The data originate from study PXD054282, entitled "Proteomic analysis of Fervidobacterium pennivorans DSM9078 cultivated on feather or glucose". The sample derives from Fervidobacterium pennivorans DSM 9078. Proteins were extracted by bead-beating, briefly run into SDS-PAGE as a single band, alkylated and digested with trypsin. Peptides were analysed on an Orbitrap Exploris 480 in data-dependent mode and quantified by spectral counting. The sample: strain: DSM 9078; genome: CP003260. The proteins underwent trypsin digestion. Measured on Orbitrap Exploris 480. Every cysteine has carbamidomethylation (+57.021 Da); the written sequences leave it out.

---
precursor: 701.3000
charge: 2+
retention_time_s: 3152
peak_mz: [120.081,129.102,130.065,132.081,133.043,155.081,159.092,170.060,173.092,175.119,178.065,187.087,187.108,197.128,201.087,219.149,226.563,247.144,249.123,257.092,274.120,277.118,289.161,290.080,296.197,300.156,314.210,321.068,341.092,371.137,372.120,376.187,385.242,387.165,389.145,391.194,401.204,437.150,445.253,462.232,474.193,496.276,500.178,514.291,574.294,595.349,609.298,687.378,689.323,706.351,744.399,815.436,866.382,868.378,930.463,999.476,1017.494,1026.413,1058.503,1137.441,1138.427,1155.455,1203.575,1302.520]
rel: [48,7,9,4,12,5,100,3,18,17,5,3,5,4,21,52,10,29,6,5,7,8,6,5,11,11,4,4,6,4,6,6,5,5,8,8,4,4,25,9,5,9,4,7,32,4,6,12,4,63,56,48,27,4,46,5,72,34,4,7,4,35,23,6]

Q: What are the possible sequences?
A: VFECCPFASER
Conf.: 99%
Other contenders: none close

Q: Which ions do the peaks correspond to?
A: 706.351 [y6], 219.149 [a2], 120.081 [immonium F], 1155.455 [y9], 1026.413 [y8], 247.144 [b2], 866.382 [y7], 175.119 [y1], 133.043 [immonium C(cam)], 462.232 [y4], 391.194 [y3], 1137.441 [y9-H2O], 376.187 [b3], 609.298 [y5], 1302.520 [y10], 689.323 [y6-NH3], 1138.427 [y9-NH3], 437.150 [internal FEC]

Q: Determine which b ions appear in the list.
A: b2 and b3.